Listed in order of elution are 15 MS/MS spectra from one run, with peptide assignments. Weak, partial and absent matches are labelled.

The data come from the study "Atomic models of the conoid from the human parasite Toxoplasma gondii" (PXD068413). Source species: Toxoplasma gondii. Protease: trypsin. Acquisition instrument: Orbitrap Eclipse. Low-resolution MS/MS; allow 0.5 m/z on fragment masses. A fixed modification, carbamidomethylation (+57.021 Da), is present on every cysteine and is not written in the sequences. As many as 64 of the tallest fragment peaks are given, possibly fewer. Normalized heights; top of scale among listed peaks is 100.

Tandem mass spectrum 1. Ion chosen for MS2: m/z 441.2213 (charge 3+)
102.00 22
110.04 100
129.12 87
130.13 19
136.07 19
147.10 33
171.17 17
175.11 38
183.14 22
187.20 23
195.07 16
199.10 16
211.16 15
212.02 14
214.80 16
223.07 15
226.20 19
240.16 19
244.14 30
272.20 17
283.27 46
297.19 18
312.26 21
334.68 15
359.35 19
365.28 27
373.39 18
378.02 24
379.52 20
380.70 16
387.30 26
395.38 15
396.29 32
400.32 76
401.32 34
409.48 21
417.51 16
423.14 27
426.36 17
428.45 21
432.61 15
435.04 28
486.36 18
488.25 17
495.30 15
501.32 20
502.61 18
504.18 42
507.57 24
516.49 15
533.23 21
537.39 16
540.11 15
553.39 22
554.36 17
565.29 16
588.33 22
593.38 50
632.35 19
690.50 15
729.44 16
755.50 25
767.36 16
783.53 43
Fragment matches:
- 110.04: immonium H
- 129.12: y1-H2O
- 593.38: b5
- 504.18: b9²⁺
- 147.10: y1
- 396.29: b7²⁺
- 244.14: y2
- 365.28: y7²⁺
- 588.33: b11²⁺
- 632.35: y6
- 297.19: y3-H2O or b5²⁺
- 272.20: b2
- 729.44: y7
Peptide call: DRSPHPTSEAPK - 0.95
Backbone bonds with an ion: 7 of 11

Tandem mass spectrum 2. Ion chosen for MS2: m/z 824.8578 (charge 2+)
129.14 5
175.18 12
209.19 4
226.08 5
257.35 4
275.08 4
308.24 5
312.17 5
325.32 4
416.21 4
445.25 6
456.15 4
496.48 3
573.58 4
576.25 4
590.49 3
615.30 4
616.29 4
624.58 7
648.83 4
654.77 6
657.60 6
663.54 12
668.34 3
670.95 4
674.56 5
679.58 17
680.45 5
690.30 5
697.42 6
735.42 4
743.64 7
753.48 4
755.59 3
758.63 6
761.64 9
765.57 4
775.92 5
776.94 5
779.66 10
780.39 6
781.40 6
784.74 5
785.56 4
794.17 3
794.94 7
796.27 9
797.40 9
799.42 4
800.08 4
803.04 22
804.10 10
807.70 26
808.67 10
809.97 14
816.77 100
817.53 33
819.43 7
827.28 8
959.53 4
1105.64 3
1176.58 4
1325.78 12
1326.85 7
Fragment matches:
- 816.77: precursor-NH3²⁺
- 175.18: y1
- 819.43: y7
- 312.17: y3-NH3
- 690.30: y6
- 456.15: b4
- 416.21: y4
- 576.25: y5
- 1176.58: y10-NH3
- 959.53: b8
Peptide call: TGCHAFRENCSPGR - 0.98
Backbone bonds with an ion: 6 of 13

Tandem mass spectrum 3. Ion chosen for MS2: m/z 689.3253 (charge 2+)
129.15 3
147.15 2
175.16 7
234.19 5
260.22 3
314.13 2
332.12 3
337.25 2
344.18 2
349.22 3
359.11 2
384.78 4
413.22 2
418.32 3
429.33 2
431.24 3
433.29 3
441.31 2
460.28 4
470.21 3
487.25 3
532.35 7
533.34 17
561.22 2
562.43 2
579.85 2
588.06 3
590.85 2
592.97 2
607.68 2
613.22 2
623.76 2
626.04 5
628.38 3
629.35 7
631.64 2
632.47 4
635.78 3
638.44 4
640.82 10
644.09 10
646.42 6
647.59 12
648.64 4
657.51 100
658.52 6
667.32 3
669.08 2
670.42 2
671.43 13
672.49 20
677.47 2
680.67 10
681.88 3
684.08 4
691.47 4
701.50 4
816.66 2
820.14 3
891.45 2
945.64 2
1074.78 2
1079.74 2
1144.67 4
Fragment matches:
- 680.67: precursor-H2O²⁺
- 175.16: y1
- 701.50: y6
- 470.21: y4-NH3
- 433.29: b3
- 487.25: y4
- 891.45: b7
Peptide call: M[Oxidation]REEDLTPSQR - 0.90
Backbone bonds with an ion: 4 of 10

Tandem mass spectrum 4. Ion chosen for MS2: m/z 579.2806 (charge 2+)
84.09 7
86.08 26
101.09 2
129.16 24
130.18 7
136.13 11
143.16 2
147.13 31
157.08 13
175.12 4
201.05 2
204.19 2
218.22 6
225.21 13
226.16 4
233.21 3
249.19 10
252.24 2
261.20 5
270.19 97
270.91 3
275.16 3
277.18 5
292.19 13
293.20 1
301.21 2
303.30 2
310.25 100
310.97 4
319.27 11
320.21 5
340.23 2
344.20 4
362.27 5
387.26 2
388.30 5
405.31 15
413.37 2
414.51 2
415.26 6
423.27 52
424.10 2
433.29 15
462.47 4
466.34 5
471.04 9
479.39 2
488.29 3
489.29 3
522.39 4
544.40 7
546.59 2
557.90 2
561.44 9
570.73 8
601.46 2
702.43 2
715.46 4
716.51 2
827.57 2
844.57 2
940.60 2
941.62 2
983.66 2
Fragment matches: no ion series assigned
Peptide call: no reliable match

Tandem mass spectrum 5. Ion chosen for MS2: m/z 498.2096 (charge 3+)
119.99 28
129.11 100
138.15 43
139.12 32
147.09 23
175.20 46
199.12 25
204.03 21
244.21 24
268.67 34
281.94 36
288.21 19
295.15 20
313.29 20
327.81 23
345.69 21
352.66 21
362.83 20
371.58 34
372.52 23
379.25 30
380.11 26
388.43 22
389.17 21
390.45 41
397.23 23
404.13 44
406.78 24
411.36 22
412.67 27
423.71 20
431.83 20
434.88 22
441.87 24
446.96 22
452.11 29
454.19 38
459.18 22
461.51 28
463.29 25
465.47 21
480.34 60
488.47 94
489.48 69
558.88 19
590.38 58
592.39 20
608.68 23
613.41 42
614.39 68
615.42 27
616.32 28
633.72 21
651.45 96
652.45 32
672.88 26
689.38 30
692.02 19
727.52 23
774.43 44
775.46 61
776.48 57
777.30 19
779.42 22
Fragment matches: no ion series assigned
Peptide call: unknown

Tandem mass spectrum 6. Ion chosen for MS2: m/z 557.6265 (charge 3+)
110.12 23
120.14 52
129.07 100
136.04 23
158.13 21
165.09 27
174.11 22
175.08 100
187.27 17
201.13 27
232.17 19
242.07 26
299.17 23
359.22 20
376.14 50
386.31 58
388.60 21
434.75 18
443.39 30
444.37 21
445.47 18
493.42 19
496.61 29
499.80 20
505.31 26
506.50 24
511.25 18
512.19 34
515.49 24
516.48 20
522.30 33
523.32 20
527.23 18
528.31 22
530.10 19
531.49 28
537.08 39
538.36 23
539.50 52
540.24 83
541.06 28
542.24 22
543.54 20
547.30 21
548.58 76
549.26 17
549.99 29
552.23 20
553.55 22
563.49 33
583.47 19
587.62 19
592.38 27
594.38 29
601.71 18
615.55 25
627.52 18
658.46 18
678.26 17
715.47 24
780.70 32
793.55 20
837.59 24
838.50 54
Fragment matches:
- 175.08: y1
- 386.31: y4
- 539.50: b10²⁺
- 594.38: y6
- 242.07: b2
- 615.55: y12²⁺
- 715.47: y14²⁺
- 110.12: immonium H
- 158.13: y1-NH3
- 543.54: b5
- 232.17: y2
Peptide call: KLTVTSNVSM[Oxidation]HAPGGR - 0.35; else something unlisted - 0.65

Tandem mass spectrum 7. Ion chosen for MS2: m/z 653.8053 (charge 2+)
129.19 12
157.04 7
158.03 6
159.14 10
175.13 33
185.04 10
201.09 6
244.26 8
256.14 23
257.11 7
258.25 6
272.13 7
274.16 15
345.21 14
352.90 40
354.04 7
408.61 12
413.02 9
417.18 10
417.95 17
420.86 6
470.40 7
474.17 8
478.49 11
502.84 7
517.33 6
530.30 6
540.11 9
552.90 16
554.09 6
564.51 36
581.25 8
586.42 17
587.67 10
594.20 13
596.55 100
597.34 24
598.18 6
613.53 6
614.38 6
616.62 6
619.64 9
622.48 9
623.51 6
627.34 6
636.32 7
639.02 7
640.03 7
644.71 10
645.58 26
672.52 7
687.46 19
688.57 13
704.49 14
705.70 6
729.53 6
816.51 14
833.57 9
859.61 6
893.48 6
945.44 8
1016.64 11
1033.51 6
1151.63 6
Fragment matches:
- 596.55: y10²⁺
- 352.90: y5²⁺
- 175.13: y1 or a2
- 256.14: b3-H2O
- 687.46: y5-NH3
- 552.90: y9²⁺
- 274.16: b3
- 704.49: y5
- 816.51: y6-NH3
- 345.21: b4
- 478.49: y3
- 1016.64: y8-NH3
- 644.71: precursor-H2O²⁺
- 185.04: b2-H2O
- 417.18: y6²⁺
- 833.57: y6
- 945.44: y7-NH3
- 474.17: b5
- 517.33: y8²⁺
- 1033.51: y8
Peptide call: DSAAEEPEFRR - 0.98
Backbone bonds with an ion: 7 of 10

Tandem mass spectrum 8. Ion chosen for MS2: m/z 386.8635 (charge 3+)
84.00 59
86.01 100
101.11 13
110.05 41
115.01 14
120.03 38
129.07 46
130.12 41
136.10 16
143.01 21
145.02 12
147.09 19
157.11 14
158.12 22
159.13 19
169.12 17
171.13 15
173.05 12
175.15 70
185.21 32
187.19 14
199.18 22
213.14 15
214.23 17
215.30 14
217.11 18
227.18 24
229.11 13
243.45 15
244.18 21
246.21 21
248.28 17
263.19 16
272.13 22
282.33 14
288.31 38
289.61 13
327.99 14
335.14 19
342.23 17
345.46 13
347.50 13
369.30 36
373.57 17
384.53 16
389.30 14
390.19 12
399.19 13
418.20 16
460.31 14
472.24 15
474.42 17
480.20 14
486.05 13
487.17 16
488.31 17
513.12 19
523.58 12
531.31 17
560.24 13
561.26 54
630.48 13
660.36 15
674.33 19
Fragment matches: no ion series assigned
Peptide call: not identified

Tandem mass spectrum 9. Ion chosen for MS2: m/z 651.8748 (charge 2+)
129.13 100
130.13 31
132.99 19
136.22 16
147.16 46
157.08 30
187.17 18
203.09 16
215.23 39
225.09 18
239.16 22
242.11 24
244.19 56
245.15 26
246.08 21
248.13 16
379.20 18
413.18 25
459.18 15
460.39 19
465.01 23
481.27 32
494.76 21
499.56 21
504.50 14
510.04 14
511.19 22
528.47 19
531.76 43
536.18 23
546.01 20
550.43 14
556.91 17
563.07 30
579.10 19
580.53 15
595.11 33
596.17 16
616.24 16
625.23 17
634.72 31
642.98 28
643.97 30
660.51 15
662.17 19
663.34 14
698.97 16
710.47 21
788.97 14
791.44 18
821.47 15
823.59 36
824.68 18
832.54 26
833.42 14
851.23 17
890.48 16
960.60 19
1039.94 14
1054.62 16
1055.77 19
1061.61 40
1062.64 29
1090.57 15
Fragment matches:
- 129.13: y1-H2O
- 147.16: y1
- 531.76: y9²⁺
- 1061.61: y9
- 823.59: y7
- 563.07: y5
- 1062.64: y9 iso1
- 642.98: precursor-H2O²⁺
- 242.11: b2
- 710.47: y6
- 960.60: y8
- 824.68: y7 iso1
- 225.09: b2-NH3
- 459.18: y4-NH3
Peptide call: LKTHLFSETVK - 0.99
Backbone bonds with an ion: 6 of 10

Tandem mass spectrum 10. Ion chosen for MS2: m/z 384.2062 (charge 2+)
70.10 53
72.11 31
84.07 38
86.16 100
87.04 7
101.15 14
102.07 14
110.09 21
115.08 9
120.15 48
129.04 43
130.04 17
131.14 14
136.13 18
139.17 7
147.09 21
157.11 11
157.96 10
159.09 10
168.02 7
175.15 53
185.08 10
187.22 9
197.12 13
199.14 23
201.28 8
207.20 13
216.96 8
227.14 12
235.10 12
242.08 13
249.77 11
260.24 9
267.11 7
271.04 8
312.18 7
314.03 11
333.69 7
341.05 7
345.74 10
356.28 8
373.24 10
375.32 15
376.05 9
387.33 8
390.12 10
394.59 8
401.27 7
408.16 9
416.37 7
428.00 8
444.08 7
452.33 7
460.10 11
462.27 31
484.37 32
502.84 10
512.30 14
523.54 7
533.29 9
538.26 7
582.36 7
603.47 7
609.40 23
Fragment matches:
- 86.16: immonium L/I
- 175.15: y1
- 120.15: immonium F
- 462.27: y4
- 609.40: y5
- 157.11: y1-H2O
Peptide call: ASFSLSR - 0.50; else something unlisted - 0.50

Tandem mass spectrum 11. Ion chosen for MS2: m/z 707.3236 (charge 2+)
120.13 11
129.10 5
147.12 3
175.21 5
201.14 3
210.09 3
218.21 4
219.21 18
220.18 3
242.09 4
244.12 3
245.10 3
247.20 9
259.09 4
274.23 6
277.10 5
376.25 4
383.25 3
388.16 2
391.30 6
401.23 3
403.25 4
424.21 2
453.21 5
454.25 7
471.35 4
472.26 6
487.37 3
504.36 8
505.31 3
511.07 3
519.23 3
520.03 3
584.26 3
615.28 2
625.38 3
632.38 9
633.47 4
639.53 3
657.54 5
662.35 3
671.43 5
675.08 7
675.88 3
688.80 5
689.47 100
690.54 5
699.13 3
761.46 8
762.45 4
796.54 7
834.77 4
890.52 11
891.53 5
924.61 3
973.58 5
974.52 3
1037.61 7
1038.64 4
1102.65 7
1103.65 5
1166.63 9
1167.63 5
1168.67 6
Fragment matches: no ion series assigned
Peptide call: unknown

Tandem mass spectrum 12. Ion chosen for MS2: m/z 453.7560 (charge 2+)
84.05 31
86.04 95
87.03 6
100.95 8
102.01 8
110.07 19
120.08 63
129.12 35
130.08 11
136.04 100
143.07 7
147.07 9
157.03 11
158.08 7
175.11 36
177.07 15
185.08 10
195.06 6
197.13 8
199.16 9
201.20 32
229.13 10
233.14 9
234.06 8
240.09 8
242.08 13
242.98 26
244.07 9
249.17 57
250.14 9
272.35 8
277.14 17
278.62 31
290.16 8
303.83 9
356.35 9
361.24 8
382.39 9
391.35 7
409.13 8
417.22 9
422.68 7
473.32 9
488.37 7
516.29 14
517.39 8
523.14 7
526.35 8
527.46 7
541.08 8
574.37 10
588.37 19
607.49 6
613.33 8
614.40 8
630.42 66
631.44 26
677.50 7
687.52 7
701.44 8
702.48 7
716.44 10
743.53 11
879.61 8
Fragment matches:
- 86.04: immonium L/I
- 630.42: y5
- 249.17: a2
- 175.11: y1
- 631.44: y5 iso1
- 277.14: b2
- 516.29: y4
- 157.03: y1-H2O
- 743.53: y6
- 417.22: y3
- 473.32: b4-NH3
- 613.33: y5-NH3
Peptide call: YINVLER - 0.98
Backbone bonds with an ion: 5 of 6

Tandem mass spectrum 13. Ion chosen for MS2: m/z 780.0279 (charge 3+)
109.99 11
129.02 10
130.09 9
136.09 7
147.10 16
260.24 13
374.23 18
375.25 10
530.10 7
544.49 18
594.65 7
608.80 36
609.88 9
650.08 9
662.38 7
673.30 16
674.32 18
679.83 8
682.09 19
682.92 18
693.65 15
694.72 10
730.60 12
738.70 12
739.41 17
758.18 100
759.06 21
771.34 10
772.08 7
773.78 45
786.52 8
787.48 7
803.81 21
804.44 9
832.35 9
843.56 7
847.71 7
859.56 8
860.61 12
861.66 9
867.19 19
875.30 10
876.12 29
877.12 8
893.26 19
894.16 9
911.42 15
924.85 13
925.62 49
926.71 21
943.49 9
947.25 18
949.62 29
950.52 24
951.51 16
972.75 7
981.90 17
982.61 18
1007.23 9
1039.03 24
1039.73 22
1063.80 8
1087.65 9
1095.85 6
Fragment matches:
- 773.78: precursor-H2O³⁺
- 893.26: b9
- 867.19: y18²⁺
- 147.10: y1
- 109.99: immonium H
- 875.30: b9-H2O
- 129.02: y1-H2O
- 1007.23: b11
- 894.16: b9 iso1
Peptide call: GGWHPAGTEGGGGEDPGDEKTKAK - 0.60; else something unlisted - 0.40

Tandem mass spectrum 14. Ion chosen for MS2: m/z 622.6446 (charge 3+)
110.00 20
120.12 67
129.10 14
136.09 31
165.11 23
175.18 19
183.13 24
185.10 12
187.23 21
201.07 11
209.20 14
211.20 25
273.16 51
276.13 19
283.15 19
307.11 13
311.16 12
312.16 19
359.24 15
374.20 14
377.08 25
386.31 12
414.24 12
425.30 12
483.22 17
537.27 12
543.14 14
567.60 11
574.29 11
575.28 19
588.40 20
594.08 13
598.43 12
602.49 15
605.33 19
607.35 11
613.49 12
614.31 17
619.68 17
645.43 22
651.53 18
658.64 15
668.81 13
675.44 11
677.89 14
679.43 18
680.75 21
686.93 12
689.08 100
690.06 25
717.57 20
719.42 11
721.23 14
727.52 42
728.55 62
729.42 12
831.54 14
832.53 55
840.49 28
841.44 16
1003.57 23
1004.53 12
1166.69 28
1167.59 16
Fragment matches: no ion series assigned
Peptide call: no peptide assigned

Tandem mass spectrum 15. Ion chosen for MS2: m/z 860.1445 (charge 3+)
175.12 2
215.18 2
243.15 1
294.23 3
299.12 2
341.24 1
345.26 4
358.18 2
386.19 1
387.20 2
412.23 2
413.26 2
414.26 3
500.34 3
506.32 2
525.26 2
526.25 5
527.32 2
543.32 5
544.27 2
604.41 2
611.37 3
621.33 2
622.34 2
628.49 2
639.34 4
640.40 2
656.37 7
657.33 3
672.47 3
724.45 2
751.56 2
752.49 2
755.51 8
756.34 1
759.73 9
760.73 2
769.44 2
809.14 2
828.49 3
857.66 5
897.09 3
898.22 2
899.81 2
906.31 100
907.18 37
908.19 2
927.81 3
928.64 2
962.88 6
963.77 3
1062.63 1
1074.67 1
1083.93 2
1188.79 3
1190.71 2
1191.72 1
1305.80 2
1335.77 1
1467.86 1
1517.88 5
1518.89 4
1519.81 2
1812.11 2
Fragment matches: no ion series assigned
Peptide call: unknown